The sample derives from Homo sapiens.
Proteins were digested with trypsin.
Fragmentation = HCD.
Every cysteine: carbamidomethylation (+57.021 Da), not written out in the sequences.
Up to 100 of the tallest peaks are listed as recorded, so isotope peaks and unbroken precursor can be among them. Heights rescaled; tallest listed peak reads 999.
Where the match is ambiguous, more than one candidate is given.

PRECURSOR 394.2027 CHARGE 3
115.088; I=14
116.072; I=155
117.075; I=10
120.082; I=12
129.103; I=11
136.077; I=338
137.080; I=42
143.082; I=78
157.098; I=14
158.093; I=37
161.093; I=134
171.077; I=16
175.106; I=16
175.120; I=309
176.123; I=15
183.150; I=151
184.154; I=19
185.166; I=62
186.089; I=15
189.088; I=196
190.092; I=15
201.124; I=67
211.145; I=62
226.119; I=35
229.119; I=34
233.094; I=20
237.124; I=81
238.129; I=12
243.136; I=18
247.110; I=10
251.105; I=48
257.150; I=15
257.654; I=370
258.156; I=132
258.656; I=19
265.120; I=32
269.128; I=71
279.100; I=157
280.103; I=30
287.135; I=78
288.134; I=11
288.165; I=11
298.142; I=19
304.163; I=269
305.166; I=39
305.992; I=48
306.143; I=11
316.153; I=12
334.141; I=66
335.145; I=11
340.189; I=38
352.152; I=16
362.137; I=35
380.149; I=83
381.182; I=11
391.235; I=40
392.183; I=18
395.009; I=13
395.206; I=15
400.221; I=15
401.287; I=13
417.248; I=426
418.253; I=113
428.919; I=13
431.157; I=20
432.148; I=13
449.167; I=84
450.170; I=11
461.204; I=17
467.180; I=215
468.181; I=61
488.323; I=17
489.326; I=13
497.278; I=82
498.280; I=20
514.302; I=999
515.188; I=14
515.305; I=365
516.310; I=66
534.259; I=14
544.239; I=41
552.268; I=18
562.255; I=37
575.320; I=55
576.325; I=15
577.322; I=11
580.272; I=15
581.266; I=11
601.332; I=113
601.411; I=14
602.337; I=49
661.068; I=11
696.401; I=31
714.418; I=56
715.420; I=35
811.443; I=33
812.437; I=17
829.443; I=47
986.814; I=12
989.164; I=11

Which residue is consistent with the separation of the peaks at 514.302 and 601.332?
Subtraction gives 87.030, which matches the residue mass of serine (S) (87.032).

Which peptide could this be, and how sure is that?
STYDLSPIER [99%]

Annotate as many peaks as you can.
Y immonium at 136.077; Y immonium isotope at 137.080; y1-NH3 at 158.093; a2 at 161.093; b2-H2O at 171.077; y1 at 175.120; y1 isotope at 176.123; int PI-CO at 183.150; int PI-CO isotope at 184.154; b2 at 189.088; b2 isotope at 190.092; int LS at 201.124; int PI at 211.145; int DL at 229.119; int TY-CO at 237.124; int TY-CO isotope at 238.129; int IE at 243.136; int TY-H2O at 247.110; int YD-CO at 251.105; y4 2+ at 257.654; y4 2+ isotope at 258.156; y4 2+ 2nd isotope at 258.656; int TY at 265.120; int YD at 279.100; int YD isotope at 280.103; y2-NH3 at 287.135; int DLS-H2O at 298.142; y2 at 304.163; y2 isotope at 305.166; int DLS at 316.153; b3-H2O at 334.141; b3-H2O isotope at 335.145; int PIE at 340.189; b3 at 352.152; int TYD-H2O at 362.137; int TYD at 380.149; int YDL at 392.183; y3-NH3 at 400.221; y3 at 417.248; y3 isotope at 418.253; b4-H2O at 449.167; b4-H2O isotope at 450.170; b4 at 467.180; b4 isotope at 468.181; y4-NH3 at 497.278; y4-NH3 isotope at 498.280; y4 at 514.302; y4 isotope at 515.305; y4 2nd isotope at 516.310; b5-H2O at 562.255; y5 at 601.332; y5 isotope at 602.337; y6-H2O at 696.401; y6 at 714.418; y6 isotope at 715.420; y7 at 829.443

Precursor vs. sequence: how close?
The m/z calculates to 394.1997, so the error is +7.7 ppm.

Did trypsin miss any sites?
Count: 0.

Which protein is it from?
Protein RD3 (RD3, Q7Z3Z2), residues 69 to 78.